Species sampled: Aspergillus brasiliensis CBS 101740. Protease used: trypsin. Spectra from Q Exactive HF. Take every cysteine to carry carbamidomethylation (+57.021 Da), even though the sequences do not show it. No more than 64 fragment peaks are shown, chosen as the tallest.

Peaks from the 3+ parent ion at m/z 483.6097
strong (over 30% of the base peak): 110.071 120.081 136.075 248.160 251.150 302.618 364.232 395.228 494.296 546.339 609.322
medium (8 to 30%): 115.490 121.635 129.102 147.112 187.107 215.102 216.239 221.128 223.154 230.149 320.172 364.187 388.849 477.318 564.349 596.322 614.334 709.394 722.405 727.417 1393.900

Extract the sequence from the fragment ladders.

Precursor m/z = 483.6097, charge = 3+, neutral mass = 1447.807 Da.

y ions read from the C-terminal end; the starting point is water plus a proton (19.018):
y1 147.112: +128.094 = K
y2 248.160: +101.048 = T
y3 395.228: +147.068 = F
y4 494.296: +99.068 = V
y5 609.322: +115.026 = D
y6 722.405: +113.083 = L/I
Taking the last y ion from MH+ leaves 726.41 = a gap of unknown composition

The b ions, taken from the N-terminus, build up from a proton (1.007):
b 364.232: +363.225 = a gap of unknown composition
b 477.318: +113.086 = L/I
b 564.349: +87.031 = S
b 727.417: +163.068 = Y

Sequence with mass gaps: (363.225 Da)LSYLDVFTK. L stands for leucine or isoleucine, which have the same mass.

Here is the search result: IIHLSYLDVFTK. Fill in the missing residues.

Gap 363.225 -> IIH (363.227)
Its calculated mass is 1447.808 Da, and the precursor gives 1447.807.

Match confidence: secure
Annotated peaks:
110.071	immonium H
120.081	immonium F
129.102	y1-H2O
136.075	immonium Y
147.112	y1
187.107	internal-DV-CO
215.102	internal-DV
223.154	internal-IH-CO
230.149	y2-H2O
248.160	y2
251.150	internal-IH
364.187	internal-LSY
364.232	b3
395.228	y3
477.318	b4
494.296	y4
546.339	b5-H2O
564.349	b5
609.322	y5
709.394	b6-H2O
722.405	y6
727.417	b6